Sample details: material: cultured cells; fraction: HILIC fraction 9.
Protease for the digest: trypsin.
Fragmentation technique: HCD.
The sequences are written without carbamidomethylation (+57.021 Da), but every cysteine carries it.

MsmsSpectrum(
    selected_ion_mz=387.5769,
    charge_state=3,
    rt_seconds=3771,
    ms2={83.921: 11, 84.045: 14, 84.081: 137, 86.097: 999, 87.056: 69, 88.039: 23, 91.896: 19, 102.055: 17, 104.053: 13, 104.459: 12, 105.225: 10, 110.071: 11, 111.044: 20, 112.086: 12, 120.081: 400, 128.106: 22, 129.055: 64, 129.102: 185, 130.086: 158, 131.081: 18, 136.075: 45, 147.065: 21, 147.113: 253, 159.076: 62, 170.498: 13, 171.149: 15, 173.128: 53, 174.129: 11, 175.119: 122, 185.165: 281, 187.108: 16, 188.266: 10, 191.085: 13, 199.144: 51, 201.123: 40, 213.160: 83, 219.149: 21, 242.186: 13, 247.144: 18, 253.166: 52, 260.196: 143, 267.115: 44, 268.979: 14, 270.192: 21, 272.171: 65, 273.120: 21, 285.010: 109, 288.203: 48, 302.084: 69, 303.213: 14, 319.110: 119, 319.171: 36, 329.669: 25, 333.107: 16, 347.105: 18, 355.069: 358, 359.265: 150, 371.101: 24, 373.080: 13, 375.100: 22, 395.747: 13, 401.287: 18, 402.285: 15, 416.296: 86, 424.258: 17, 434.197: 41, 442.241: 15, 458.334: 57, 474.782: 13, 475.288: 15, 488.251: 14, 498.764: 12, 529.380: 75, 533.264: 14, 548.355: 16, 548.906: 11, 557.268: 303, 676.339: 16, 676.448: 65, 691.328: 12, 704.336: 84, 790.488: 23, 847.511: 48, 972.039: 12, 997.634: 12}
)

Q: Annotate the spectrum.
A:
- y1+, 147.113
- y2+, 303.213
- y3+, 416.296
- y4+, 529.380
- y5+, 676.448
- y6+, 790.488
- y6++, 395.747
- y7+, 847.511
- y7++, 424.258
- y8++, 474.782
- b2+, 213.160
- y1-H2O+, 129.102
- y1-NH3+, 130.086
- a2+, 185.165
- int. TG-CO, 131.081
- int. TG, 159.076
- int. VT-CO, 173.128
- int. VT, 201.123
- int. LR, 270.192
- int. TGN, 273.120
- Imm-K-NH3, 84.081
- Imm-L/I, 86.097
- Imm-N, 87.056
- Imm-R-NH3, 112.086
- Imm-F, 120.081

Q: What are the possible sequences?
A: IVTGNFILRK [99%]